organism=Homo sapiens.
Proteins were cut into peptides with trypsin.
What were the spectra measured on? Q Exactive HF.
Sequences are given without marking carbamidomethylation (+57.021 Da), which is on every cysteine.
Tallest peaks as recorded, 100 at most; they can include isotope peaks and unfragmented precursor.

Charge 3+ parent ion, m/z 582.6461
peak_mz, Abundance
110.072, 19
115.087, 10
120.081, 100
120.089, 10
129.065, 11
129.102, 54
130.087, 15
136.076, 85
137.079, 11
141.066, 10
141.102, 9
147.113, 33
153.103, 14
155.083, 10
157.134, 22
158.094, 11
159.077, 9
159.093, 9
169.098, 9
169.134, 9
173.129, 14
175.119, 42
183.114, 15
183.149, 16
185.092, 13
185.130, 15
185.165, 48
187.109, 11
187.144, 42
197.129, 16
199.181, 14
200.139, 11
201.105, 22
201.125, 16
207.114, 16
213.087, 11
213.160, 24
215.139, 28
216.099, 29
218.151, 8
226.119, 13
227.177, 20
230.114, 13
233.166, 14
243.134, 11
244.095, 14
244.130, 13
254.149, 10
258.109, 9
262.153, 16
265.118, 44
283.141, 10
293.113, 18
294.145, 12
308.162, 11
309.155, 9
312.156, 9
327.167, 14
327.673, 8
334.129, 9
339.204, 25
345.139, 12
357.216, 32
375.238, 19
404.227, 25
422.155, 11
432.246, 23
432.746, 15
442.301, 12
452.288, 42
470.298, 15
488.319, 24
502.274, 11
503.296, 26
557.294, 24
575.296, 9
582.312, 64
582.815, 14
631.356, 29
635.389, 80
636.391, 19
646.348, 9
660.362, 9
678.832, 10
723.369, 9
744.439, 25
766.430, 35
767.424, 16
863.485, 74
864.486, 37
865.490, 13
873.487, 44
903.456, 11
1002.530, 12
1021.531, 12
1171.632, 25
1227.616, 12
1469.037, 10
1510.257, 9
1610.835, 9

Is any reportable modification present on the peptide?
No, nothing to report.

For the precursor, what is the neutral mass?
1744.916 Da, found by subtracting 1.00728 from the m/z and multiplying the difference by 3.

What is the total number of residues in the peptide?
The peptide is 16 residues long.

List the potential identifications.
IVSQEPAGTPMFLLSR - 0.99

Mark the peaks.
* 175.119 = y1
* 262.153 = y2
* 375.238 = y3
* 488.319 = y4
* 635.389 = y5
* 766.430 = y6
* 863.485 = y7
* 432.246 = y7^2
* 213.160 = b2
* 557.294 = b5
* 158.094 = y1-NH3
* 502.274 = y9-H2O^2
* 1171.632 = y11-H2O
* 185.165 = a2
* 226.119 = internal-PAG
* 230.114 = internal-AGT
* 327.167 = internal-PAGT
* 345.139 = internal-SQE
* 120.081 = Imm-F
* 432.746 = y7^2 isotope
* 636.391 = y5 isotope
* 864.486 = y7 isotope
* 865.490 = y7 2nd isotope

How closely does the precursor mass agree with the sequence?
The calculated m/z comes out at 582.6467, for an error of -1.0 ppm.

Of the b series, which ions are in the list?
b2 and b5.